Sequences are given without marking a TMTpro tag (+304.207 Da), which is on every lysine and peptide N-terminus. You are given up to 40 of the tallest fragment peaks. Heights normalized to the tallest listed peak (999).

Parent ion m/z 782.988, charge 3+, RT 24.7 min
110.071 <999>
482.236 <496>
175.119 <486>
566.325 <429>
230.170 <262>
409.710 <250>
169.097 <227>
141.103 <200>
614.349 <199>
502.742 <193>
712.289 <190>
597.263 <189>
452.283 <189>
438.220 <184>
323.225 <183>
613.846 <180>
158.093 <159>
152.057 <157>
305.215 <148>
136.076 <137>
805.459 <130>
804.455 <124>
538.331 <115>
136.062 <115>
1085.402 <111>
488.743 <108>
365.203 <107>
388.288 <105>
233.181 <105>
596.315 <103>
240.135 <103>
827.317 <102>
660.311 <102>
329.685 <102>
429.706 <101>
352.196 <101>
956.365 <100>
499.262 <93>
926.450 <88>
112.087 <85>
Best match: FNHDGEEEEEDDDYGSR
Assignment confidence: near certain
Formula: C90[13C]7H136N24[15N]2O42 | Share of listed intensity explained: 63% | Bond coverage: 13 of 16 | From protein: Zinc finger CCCH domain-containing protein 14 (ZC3H14, Q6PJT7) | Residues whose order the peaks leave open: Y14-S16
Fragment matches: 110.071 is imm(H), 482.236 is y4, 175.119 is y1, 566.325 is b2, 409.710 is b4++, 502.742 is b6++, 712.289 is y6, 597.263 is y5, 452.283 is b1, 438.220 is b5++, 158.093 is y1-NH3, 305.215 is intact tag, 136.076 is imm(Y), 538.331 is a2, 1085.402 is y9, 827.317 is y7, 429.706 is b5-NH3++, 352.196 is b3++, 956.365 is y8, 112.087 is imm(R-NH3)

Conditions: Source organism: Homo sapiens. The sample: strain: LNCaP; material: nuclear lysate. The protease here was trypsin. Fragmentation by HCD; spectra measured on Orbitrap Exploris 480.